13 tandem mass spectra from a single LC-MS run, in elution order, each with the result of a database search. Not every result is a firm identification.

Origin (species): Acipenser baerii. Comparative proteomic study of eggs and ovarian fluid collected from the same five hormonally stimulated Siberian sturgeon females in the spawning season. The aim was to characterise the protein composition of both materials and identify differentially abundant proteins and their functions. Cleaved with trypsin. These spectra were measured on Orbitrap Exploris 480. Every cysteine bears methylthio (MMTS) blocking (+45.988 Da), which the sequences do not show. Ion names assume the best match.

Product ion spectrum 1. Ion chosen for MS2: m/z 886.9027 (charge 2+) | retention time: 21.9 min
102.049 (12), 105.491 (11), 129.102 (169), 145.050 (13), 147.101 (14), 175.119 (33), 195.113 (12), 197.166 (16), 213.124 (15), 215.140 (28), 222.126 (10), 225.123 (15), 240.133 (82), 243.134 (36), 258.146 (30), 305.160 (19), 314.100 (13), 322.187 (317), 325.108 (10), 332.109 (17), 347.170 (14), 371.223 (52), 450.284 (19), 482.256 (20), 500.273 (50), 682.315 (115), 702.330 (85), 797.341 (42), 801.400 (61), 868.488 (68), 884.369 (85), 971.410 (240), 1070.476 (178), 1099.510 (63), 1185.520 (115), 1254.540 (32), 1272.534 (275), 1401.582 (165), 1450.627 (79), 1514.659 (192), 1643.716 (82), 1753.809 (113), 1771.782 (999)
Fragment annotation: 175.119: y1 +R | 322.187: y2 +F | 682.315: y6 | 797.341: y7 +D | 884.369: y8 +S | 971.410: y9 +S | 1070.476: y10 +V | 1272.534: y12 +SD | 1401.582: y13 +E | 1514.659: y14 +L | 1643.716: y15 +E | 258.146: b2 +KE | 371.223: b3 +L | 500.273: b4 +E | 702.330: b6 +SD | 801.400: b7 +V | 1450.627: b14 | 305.160: y2-NH3 | 1254.540: y12-H2O | 240.133: b2-H2O | 482.256: b4-H2O | 215.140: EL-CO internal | 225.123: EL-H2O internal | 243.134: EL internal | 314.100: ESD-H2O internal | 332.109: ESD internal
Possible identities:
#1 KELESDVSSDTSGDFR via the M+1 peak, probability 0.99
Modifications: none
Bonds covered: 11 of 15

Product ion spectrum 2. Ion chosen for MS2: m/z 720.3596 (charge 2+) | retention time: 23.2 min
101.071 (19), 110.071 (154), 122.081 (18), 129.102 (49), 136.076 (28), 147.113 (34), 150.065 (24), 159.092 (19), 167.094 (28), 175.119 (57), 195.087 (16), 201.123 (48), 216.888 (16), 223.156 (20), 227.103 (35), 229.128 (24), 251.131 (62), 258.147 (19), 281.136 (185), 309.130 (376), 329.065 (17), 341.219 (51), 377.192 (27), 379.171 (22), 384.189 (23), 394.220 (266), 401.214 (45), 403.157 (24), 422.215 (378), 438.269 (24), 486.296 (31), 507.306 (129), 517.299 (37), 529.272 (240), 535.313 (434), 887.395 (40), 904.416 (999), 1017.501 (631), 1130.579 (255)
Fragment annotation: 175.119: y1 +R | 401.214: y3 +PE | 529.272: y4 +Q | 904.416: y7 +PYD | 1017.501: y8 +L | 1130.579: y9 +I | 309.130: b4 | 422.215: b5 +I | 384.189: y3-NH3 | 887.395: y7-NH3 | 281.136: a4 | 394.220: a5 | 167.094: GH-CO internal | 195.087: GH internal | 227.103: PE internal | 101.071: Q immonium | 110.071: H immonium | 136.076: Y immonium
Possible identities:
#1 GGGHILPYDQPER via the M+1 peak, probability 0.99
Modifications: none
Bonds covered: 6 of 12

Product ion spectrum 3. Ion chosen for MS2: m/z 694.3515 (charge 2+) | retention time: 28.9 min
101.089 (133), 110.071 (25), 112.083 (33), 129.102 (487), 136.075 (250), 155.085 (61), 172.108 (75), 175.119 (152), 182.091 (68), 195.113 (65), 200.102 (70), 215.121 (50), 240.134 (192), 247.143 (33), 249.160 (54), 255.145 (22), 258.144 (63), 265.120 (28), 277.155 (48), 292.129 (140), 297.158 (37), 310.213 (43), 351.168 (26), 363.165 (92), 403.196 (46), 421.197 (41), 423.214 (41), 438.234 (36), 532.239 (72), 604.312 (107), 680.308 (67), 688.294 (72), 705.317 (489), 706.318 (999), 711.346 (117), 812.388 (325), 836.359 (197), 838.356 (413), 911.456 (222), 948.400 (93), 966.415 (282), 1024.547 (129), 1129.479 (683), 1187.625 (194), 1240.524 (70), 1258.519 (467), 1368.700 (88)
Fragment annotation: 175.119: y1 +R | 711.346: y6 | 812.388: y7 +T | 911.456: y8 +V | 1024.547: y9 +L | 200.102: b2 +QA | 363.165: b3 +Y | 182.091: b2-H2O | 172.108: a2 | 240.134: VTG-H2O internal | 258.144: VTG internal | 136.075: Y immonium
Possible identities:
#1 QAYLVTGQTYSR via the M+1 peak, probability 0.99
Modifications: none
Bonds covered: 6 of 11

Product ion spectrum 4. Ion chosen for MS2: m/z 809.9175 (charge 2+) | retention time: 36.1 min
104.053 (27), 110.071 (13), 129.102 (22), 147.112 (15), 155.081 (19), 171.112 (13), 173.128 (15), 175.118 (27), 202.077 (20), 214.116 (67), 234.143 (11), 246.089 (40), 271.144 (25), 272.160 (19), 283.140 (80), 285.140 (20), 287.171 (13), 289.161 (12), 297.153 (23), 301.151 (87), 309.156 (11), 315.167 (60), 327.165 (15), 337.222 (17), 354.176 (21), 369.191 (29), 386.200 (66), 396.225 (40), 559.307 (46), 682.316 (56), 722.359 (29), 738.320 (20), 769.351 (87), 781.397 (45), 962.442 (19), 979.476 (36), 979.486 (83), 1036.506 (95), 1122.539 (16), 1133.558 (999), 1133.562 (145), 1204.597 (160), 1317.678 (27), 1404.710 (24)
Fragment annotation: 175.118: y1 +R | 682.316: y6 | 769.351: y7 +S | 979.486: y9 +PI | 1036.506: y10 +G | 1133.558: y11 +P | 1204.597: y12 +A | 1317.678: y13 +L | 1404.710: y14 +S | 214.116: b2 +VN | 301.151: b3 +S | 283.140: b3-H2O | 396.225: b4-H2O | 155.081: PG internal | 272.160: SLA internal | 315.167: NSL internal
Possible identities:
#1 VNSLAPGPISGTEGYR via the M+1 peak, probability 0.99
Modifications: none
Bonds covered: 9 of 15

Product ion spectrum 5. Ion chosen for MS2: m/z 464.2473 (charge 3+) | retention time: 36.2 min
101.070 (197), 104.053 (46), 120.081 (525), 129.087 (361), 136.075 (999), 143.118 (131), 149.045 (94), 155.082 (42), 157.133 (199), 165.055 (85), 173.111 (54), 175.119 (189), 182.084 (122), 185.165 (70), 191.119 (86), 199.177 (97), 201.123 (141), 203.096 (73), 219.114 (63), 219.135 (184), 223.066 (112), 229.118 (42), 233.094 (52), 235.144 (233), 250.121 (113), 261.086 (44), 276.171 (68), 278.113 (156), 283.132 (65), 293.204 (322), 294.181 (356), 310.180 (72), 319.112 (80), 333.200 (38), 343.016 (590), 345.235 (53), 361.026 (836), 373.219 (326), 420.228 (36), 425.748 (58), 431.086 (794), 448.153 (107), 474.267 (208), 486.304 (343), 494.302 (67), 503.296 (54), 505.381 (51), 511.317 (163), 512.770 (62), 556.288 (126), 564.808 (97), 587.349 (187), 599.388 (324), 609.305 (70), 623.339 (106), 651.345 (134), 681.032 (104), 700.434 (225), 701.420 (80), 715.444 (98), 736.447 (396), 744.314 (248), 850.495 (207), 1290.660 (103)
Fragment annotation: 175.119: y1 +R | 373.219: y3 +PT | 486.304: y4 +L | 599.388: y5 +L | 736.447: y6 +H | 850.495: y7 +N | 425.748: y7^2 | 1290.660: y10 +YNY | 235.144: a2 | 136.075: Y immonium
Possible identities:
#1 VYNYNHLLPTR via the M+1 peak, probability 0.99
Modifications: none
Bonds covered: 7 of 10

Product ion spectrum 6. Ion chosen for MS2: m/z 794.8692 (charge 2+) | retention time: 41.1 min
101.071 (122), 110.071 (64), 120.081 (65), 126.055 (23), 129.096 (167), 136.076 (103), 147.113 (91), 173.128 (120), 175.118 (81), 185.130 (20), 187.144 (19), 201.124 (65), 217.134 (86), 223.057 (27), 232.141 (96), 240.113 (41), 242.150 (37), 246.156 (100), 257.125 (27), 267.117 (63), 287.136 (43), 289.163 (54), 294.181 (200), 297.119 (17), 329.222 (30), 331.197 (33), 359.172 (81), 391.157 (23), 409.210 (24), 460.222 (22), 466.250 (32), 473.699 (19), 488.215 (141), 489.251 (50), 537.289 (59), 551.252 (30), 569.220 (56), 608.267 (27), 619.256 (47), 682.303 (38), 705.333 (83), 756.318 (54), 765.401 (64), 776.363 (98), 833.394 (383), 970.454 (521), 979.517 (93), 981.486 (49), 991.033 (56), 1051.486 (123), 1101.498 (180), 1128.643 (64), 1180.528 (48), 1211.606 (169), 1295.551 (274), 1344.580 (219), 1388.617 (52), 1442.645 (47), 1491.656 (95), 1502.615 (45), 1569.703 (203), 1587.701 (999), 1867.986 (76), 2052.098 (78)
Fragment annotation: 147.113: y1 +K | 294.181: y2 +F | 409.210: y3 +N[Deamidated] | 1388.617: y11 | 201.124: b2 +SI | 1051.486: b9 | 1180.528: b10 +E | 1295.551: b11 +N[Deamidated] | 1442.645: b12 +F | 460.222: b8-NH3^2 | 173.128: a2 | 120.081: F immonium | 136.076: Y immonium
Possible identities:
#1 SIYGDRFPDEN[Deamidated]FK, probability 0.50
#2 other, probability 0.50

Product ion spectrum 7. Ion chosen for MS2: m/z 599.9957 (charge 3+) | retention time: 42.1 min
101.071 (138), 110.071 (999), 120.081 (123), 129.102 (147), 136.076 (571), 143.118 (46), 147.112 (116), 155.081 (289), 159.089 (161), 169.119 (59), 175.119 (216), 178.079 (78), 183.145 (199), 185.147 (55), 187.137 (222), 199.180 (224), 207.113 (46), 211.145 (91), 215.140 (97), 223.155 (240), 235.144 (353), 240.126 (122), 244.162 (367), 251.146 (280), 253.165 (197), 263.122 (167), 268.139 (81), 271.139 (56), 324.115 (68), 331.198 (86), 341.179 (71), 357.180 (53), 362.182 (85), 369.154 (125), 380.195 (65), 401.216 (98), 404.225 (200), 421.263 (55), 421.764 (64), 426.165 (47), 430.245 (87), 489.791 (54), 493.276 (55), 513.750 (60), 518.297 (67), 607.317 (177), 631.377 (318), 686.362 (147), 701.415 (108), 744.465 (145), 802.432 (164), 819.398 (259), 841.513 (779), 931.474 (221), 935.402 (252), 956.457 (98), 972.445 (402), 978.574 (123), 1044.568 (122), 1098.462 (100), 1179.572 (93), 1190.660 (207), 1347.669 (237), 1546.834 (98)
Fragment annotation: 175.119: y1 +R | 518.297: y4 +ETL | 631.377: y5 +I | 744.465: y6 +I | 841.513: y7 +P | 421.263: y7^2 | 978.574: y8 +H | 489.791: y8^2 | 1190.660: y10 +PD | 1546.834: y13 +EIN | 251.146: b2 +HL | 380.195: b3 +E | 493.276: b4 +I | 607.317: b5 +N | 819.398: b7 +PD | 956.457: b8 +H | 362.182: b3-H2O | 686.362: b6-H2O | 223.155: a2 | 211.145: PI internal | 215.140: TL internal | 110.071: H immonium | 421.764: y7^2 iso1
Possible identities:
#1 HLEINPDHPIIETLR via the M+1 peak, probability 0.99
Modifications: none
Bonds covered: 10 of 14

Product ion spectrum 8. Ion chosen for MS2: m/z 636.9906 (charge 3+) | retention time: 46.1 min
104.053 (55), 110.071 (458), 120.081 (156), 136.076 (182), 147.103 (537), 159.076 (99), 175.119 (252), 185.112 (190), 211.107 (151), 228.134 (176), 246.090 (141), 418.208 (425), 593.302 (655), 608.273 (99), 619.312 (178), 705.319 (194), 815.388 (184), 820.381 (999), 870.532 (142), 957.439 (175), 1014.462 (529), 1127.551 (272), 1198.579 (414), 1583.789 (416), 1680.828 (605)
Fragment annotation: 175.119: y1 +R | 820.381: y8 | 957.439: y9 +H | 1014.462: y10 +G | 1127.551: y11 +L | 1198.579: y12 +A | 1583.789: y17 | 1680.828: y18 +P | 228.134: b2 +LN | 705.319: y7-H2O | 211.107: b2-NH3 | 159.076: TG internal | 110.071: H immonium
Possible identities:
#1 LNPSGGAIALGHPLGCTGAR via the M+1 peak, probability 0.90
Modifications: only the fixed ones
Bonds covered: 8 of 19

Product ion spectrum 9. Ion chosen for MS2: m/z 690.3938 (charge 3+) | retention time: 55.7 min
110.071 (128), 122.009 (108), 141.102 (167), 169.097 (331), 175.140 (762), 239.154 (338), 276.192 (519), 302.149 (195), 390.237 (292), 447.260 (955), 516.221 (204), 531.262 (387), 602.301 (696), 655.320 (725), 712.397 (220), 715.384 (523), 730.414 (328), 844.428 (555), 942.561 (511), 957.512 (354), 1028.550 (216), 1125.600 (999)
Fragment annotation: 531.262: y4 | 602.301: y5 +A | 715.384: y6 +I | 844.428: y7 +E | 957.512: y8 +L | 1028.550: y9 +A | 1125.600: y10 +P | 730.414: b7 | 942.561: b9 +IV | 712.397: b7-H2O | 141.102: PA-CO internal | 169.097: PA internal
Possible identities:
#1 KISSVQSIVPALEIANQNR via the M+2 peak, probability 0.90
Modifications: none
Bonds covered: 8 of 18

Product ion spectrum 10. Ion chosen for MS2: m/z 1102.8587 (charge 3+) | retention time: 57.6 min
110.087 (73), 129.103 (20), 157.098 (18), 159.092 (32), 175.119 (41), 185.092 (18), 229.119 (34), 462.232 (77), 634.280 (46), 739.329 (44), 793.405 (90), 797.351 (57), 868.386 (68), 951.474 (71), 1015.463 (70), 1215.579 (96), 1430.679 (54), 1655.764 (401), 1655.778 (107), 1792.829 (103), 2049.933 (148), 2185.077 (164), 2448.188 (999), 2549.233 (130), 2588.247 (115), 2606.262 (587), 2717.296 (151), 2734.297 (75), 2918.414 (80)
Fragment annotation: 175.119: y1 +R | 462.232: y4 +ETG | 634.280: y6 +GD | 797.351: y7 +Y | 868.386: y8 +A | 1015.463: y9 +F | 1215.579: y11 +SL | 1430.679: y13 +QS | 1655.764: y15 +PQ | 1792.829: y16 +H | 2049.933: y18 +AW | 2448.188: y22 | 2549.233: y23 +T | 2606.262: y24 +G | 2734.297: y25 +Q | 2918.414: y27 +PS | 229.119: b2 +ID | 2588.247: y24-H2O | 2717.296: y25-NH3 | 739.329: b8-NH3 | 157.098: PS-CO internal | 185.092: PS internal | 159.092: W immonium
Possible identities:
#1 IDTGPSQGTPTSIAWHPQQSSLFAYGDETGR via the M+2 peak, probability 0.99
Modifications: none
Bonds covered: 17 of 30

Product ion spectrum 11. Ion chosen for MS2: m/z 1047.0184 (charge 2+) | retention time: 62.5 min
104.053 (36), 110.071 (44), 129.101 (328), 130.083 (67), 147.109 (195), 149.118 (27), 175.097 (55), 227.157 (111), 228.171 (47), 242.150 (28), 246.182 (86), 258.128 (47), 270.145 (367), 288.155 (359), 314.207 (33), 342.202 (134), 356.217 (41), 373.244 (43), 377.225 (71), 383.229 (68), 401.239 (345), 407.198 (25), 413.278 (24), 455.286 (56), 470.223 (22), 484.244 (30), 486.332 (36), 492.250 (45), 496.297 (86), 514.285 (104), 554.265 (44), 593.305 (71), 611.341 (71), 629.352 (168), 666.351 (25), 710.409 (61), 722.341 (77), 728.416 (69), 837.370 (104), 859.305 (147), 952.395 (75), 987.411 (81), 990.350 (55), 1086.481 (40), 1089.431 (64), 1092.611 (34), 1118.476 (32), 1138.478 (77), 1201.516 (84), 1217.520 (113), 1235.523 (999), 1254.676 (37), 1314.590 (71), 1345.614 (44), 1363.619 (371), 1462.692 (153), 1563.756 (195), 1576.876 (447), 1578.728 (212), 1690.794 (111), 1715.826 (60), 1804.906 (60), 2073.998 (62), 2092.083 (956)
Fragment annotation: 246.182: y2 +VK | 377.225: y3 +M | 492.250: y4 +D | 593.305: y5 +T | 722.341: y6 +E | 837.370: y7 +D | 952.395: y8 +D | 1138.478: y9 +W | 1235.523: y10 +P | 1363.619: y11 +K | 1462.692: y12 +V | 1690.794: y14 +LD | 288.155: b3 +SSI | 401.239: b4 +L | 629.352: b6 +LD | 728.416: b7 +V | 1254.676: b11 | 129.101: y1-H2O | 228.171: y2-H2O | 1217.520: y10-H2O | 1345.614: y11-H2O | 270.145: b3-H2O | 383.229: b4-H2O | 611.341: b6-H2O | 710.409: b7-H2O | 373.244: a4 | 314.207: SIL internal | 342.202: LLD internal | 455.286: ILLD internal | 104.053: M immonium
Possible identities:
#1 SSILLDVKPWDDETDMVK via the M+2 peak, probability 0.99
Modifications: none
Bonds covered: 13 of 17

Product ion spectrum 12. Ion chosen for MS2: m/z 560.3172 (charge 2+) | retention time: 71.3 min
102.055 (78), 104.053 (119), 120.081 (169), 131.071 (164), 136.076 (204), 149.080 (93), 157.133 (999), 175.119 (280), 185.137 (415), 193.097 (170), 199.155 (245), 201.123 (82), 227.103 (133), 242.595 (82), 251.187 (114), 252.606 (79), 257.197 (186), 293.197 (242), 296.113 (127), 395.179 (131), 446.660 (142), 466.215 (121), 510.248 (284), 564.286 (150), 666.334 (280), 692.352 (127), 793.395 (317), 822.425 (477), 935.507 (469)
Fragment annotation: 296.113: y2 +CK | 395.179: y3 +V | 466.215: y4 +A | 666.334: y6 +SL | 822.425: y8 +GV | 935.507: y9 +L | 157.133: a2 | 201.123: SL internal
Possible identities:
#1 AILGVSLAVCK, probability 0.99
Modifications: only the fixed ones
Bonds covered: 6 of 10
Specificity: one end was not made by the enzyme

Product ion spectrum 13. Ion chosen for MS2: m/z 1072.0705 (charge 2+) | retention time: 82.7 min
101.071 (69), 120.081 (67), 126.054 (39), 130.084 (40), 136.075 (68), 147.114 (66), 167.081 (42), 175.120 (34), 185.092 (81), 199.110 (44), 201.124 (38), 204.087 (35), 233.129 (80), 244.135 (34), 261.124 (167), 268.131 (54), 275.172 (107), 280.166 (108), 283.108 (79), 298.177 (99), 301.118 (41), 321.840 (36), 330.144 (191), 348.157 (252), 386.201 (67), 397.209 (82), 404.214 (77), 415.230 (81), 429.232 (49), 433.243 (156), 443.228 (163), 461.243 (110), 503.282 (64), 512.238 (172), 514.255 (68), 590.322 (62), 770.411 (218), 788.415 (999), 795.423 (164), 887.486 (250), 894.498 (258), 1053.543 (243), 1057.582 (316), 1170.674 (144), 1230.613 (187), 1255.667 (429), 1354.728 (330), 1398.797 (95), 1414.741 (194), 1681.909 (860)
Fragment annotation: 147.114: y1 +K | 275.172: y2 +Q | 404.214: y3 +E | 503.282: y4 +V | 590.322: y5 +S | 788.415: y7 +PT | 887.486: y8 +V | 1057.582: y10 +GI | 1170.674: y11 +L | 1414.741: y13 +ED | 1681.909: y16 +PGL | 261.124: b2 +YP | 348.157: b3 +S | 461.243: b4 +L | 1255.667: b12 | 1354.728: b13 +V | 130.084: y1-NH3 | 386.201: y3-H2O | 770.411: y7-H2O | 330.144: b3-H2O | 443.228: b4-H2O | 233.129: a2 | 433.243: a4 | 167.081: PS-H2O internal | 185.092: PS internal | 199.110: PT internal | 201.124: SL internal | 280.166: PSL-H2O internal | 298.177: PSL internal | 397.209: PGLE internal | 512.238: PGLED internal | 514.255: PTSVE internal | 101.071: Q immonium | 136.075: Y immonium
Possible identities:
#1 YPSLPGLEDLGIVPTSVEQK via the M+1 peak, probability 0.99
Modifications: none
Bonds covered: 13 of 19